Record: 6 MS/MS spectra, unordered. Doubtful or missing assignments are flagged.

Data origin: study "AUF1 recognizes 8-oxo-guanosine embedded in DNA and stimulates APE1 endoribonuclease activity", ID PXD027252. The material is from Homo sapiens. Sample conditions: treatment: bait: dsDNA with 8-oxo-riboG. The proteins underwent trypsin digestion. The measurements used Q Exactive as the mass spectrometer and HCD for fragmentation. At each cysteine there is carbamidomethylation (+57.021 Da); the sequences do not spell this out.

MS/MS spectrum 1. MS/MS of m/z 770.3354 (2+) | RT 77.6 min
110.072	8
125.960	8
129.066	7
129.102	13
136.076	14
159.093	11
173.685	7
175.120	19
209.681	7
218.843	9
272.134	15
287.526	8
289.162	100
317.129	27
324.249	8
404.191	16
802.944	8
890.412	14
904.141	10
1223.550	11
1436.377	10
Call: MGQMAMGGAMGIN[+0.9840]NR
Confidence: high
Monoisotopic mass: 1538.6462 Da; Cleavages seen: 5 of 14; Source protein: Non-POU domain-containing octamer-binding protein (NONO, Q15233); Protein's organism: Homo sapiens; Observed mass: 1538.656 Da
Ion assignments:
y(1): 175.120
y(2): 289.162
y(3): 404.191
y(9): 890.412
y(12): 1223.550
b(3): 317.129
y(2)-NH3: 272.134
internal-GA: 129.066

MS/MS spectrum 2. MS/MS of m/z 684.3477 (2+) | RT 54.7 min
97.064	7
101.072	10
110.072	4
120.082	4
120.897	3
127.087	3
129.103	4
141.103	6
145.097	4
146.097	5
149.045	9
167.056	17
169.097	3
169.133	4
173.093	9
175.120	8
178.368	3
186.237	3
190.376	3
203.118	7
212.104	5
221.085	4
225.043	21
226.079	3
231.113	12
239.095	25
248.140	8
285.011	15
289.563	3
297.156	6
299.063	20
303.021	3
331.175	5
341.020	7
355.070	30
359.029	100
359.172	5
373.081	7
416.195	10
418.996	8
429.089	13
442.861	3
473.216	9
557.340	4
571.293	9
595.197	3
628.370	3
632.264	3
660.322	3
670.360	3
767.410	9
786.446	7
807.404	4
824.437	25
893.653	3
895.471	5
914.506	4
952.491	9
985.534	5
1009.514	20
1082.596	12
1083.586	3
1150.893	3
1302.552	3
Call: [+26.0157]-FGQGGAGPVGGQGPR
Confidence: high
Monoisotopic mass: 1366.6742 Da; Cleavages seen: 9 of 14; Source protein: Splicing factor, proline- and glutamine-rich (SFPQ, P23246); Protein's organism: Homo sapiens; Observed mass: 1366.681 Da
Ion assignments:
y(1): 175.120
y(6): 571.293
y(7): 670.360
y(8): 767.410
y(9): 824.437
y(10): 895.471
y(11): 952.491
y(12): 1009.514
b(2): 231.113
b(3): 359.172
b(4): 416.195
b(5): 473.216
y(9)-NH3: 807.404
a(1): 146.097
a(2): 203.118
a(3): 331.175
imm. Q: 101.072
imm. F: 120.082

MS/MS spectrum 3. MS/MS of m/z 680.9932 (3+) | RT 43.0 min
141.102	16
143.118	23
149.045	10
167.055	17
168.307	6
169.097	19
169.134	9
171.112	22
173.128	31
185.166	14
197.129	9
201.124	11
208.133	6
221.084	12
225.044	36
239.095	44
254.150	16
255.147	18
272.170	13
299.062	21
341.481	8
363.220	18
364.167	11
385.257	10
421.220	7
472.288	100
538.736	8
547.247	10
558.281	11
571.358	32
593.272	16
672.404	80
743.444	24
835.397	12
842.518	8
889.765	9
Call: [+26.0157]-TGVHHYSGNNIELGTACGK
Confidence: very low
Observed mass: 2039.958 Da
Ion assignments:
y(3): 364.167
y(6): 593.272
y(8): 835.397
b(4): 421.220
b(5): 558.281
b(10)²⁺: 547.247
b(10)-NH3²⁺: 538.736

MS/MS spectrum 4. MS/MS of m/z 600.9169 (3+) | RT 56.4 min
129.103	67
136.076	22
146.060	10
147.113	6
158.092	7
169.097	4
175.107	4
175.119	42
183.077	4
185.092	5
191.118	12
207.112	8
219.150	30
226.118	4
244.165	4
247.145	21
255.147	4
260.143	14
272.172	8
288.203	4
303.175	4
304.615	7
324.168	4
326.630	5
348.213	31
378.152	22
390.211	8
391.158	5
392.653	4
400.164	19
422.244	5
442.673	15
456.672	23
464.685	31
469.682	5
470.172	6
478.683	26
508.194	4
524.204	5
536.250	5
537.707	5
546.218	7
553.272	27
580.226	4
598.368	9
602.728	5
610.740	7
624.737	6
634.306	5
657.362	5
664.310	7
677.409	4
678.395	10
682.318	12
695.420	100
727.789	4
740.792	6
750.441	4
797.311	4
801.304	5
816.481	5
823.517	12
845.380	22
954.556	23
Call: FAQHGTFEYEYSQR with a calcium ion in place of two protons (+37.947 Da) (unlocalised)
Confidence: high
Source protein: Splicing factor, proline- and glutamine-rich (SFPQ, P23246); Protein's organism: Homo sapiens; Observed mass: 1799.729 Da
Ion assignments:
y(1): 175.119
y(2): 303.175
y(3): 390.211
y(4): 553.272
y(5): 682.318
y(6): 845.380
y(8)²⁺: 580.226
y(11)²⁺: 727.789
b(8)²⁺: 478.683
b(10)²⁺: 624.737
y(1)-NH3: 158.092
y(4)-NH3: 536.250
y(5)-H2O: 664.310
b(8)-H2O²⁺: 469.682
b(8)-NH3²⁺: 470.172
a(2): 191.118
imm. Y: 136.076

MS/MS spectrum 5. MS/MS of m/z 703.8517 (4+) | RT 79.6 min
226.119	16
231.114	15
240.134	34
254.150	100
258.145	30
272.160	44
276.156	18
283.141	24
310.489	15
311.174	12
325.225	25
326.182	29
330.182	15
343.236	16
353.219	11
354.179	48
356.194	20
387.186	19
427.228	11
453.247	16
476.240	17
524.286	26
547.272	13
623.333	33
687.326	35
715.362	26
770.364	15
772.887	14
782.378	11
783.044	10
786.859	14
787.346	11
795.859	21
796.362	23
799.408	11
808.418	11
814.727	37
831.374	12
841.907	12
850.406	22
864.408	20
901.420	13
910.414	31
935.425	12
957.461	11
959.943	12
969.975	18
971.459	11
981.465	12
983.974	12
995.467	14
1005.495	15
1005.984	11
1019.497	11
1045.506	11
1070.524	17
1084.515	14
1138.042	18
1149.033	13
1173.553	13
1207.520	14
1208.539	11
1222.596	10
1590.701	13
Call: no confident match
Observed mass: 2811.378 Da

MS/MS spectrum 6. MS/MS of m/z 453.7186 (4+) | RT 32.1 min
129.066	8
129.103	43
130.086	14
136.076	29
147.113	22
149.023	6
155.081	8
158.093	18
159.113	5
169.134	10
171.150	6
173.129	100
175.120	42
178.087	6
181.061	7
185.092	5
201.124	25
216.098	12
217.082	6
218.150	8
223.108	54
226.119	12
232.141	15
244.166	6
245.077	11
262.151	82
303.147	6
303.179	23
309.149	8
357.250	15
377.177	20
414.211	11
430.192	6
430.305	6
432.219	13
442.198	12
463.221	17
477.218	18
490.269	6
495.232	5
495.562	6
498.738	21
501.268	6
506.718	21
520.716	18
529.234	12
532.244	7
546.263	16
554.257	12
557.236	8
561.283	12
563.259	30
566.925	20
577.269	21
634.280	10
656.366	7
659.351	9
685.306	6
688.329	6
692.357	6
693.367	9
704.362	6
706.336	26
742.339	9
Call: no peptide assigned
Observed mass: 1810.845 Da